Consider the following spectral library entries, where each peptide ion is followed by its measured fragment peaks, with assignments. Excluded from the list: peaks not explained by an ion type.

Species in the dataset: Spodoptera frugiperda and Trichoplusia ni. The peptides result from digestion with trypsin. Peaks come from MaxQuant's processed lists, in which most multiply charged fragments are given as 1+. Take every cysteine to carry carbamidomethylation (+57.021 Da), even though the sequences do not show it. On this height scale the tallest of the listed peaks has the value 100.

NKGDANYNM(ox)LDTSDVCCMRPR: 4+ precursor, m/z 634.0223
mz:136.076 ab:22 <immonium Y>
mz:187.108 ab:11 <y4+++>
mz:226.119 ab:5 <b2-NH3+>
mz:547.229 ab:5 <y8++>
mz:600.278 ab:16 <b6+>
mz:618.265 ab:5 <b11-NH3++>
mz:763.332 ab:13 <b7+>
mz:828.848 ab:10 <y13++>
mz:877.379 ab:14 <b8+>
mz:978.447 ab:20 <y7+>
mz:1180.505 ab:9 <y9+>
mz:1281.553 ab:61 <y10+>
mz:1396.576 ab:100 <y11+>
mz:1509.662 ab:50 <y12+>
Confidence in the match: 0.99